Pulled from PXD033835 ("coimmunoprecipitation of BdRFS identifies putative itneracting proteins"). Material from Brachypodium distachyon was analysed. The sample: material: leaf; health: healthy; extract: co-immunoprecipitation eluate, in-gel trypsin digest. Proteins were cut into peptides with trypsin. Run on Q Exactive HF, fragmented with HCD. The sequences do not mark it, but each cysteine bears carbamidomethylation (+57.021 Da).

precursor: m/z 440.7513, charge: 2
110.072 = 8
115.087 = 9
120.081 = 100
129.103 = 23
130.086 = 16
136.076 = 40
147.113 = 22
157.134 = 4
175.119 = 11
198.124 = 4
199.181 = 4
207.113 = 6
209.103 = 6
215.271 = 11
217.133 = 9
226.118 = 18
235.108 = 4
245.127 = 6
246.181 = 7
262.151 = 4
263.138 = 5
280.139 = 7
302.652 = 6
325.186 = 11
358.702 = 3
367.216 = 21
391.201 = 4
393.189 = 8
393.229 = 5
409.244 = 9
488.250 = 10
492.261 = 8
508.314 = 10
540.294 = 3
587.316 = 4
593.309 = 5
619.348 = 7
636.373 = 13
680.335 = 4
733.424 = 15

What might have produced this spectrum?
FPQVYVK (very strong, 99%)

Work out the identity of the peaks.
imm(F) (120.081), y(1)-H2O (129.103), y(1)-NH3 (130.086), imm(Y) (136.076), y(1) (147.113), int(PQ-CO) (198.124), a(2) (217.133), int(PQ) (226.118), b(2) (245.127), y(2) (246.181), int(VY) (263.138), int(PQV) (325.186), y(6)-NH3++ (358.702), y(6)++ (367.216), int(QVY) (391.201), y(3) (409.244), int(PQVY) (488.250), y(4) (508.314), int(PQVYV) (587.316), y(5)-NH3 (619.348), y(5) (636.373), y(6) (733.424)

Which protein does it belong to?
Amidohydrolase-related domain-containing protein (LOC100842192, I1IX63), residues 257 to 263.

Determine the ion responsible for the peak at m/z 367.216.
mz=367.216; ion=y(6)++; description=the last 6 residues (PQVYVK), charge 2+

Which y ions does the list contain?
y1, y2, y3, y4, y5 and y6.